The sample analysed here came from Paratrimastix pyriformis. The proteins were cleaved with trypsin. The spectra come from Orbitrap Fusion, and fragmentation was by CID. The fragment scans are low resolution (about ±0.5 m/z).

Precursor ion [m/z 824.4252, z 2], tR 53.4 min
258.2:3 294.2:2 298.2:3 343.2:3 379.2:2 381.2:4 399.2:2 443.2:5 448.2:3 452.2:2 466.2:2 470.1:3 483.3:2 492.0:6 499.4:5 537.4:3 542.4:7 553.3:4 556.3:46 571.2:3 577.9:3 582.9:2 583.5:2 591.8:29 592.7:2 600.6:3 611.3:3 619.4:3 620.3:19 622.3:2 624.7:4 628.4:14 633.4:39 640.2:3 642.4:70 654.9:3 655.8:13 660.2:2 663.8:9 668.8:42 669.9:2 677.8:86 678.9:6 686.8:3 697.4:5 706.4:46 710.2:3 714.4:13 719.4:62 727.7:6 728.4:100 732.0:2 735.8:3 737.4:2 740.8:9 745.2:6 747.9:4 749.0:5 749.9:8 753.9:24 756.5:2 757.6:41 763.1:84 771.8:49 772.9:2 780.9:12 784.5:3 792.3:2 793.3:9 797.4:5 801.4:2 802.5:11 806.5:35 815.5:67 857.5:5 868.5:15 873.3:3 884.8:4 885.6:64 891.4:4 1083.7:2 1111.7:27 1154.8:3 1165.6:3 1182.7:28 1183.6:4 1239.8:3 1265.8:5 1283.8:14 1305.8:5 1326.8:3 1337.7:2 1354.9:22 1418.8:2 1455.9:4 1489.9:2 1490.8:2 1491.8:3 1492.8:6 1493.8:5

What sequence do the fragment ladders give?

Precursor m/z 824.4252, charge 2+, neutral mass 1646.836 Da.

y series | from C-terminus | start H2O + H+ (19.018):
y? 294.2: +275.2 = tentatively C(+57.02) + D, or F + Q, or M(+15.99) + Q, order unknown
y? 466.2: +172.0 = tentatively A + T, or D + G, order unknown
y? 537.4: +71.2 = A
y? 891.4: +354.0 = a gap of unknown composition
y? 1305.8: +414.4 = tentatively G + K(+229.16), order unknown
From: last y ion; to: whole peptide (MH+); difference: 342.0 = L/I with the terminal +229.16

For the b series, read from the N-terminus and start from a proton (1.007):
b1 343.2: +342.2 = L/I with the terminal +229.16
b2 499.4: +156.2 = R
b3 628.4: +129.0 = E
b4 757.6: +129.2 = E
b5 885.6: +128.0 = Q
b7 1111.7: +226.1 = tentatively E + P, or L/I + L/I, order unknown
b8 1182.7: +71.0 = A
b9 1283.8: +101.1 = T
b10 1354.9: +71.1 = A
b11 1455.9: +101.0 = T
How far from the last b ion to MH+ minus water? 173.9 = tentatively S + S

So far the sequence reads [TMT6plex]-LREEQ<226.1>ATAT<173.9>, with masses in place of the unread parts. Leu and Ile weigh the same, so both are written L.

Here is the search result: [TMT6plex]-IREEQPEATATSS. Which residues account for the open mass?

PE accounts for the 226.1 gap (calc. 226.095).
SS accounts for the 173.9 gap (calc. 174.064).
Total: 1646.831 Da calculated, 1646.836 Da from the precursor.

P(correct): 99%
Ions assigned: 294.2 y3+ +TSS, 466.2 y5+ +TA, 537.4 y6+ +A, 891.4 y9+ +QPE, 1305.8 y12+ +REE, 343.2 b1+ +[TMT6plex]-I, 499.4 b2+ +R, 628.4 b3+ +E, 757.6 b4+ +E, 885.6 b5+ +Q, 1111.7 b7+ +PE, 556.3 b7++, 1182.7 b8+ +A, 591.8 b8++, 1283.8 b9+ +T, 642.4 b9++, 1354.9 b10+ +A, 677.8 b10++, 1455.9 b11+ +T, 728.4 b11++, 771.8 b12++ +S, 868.5 b5-NH3+, 1265.8 b9-H2O+, 600.6 a3+, 857.5 a5+, 1154.8 a8+, 1326.8 a10+, 763.1 y8+ or b12-H2O++, 815.5 p-H2O++, 1183.6 b8+ isotope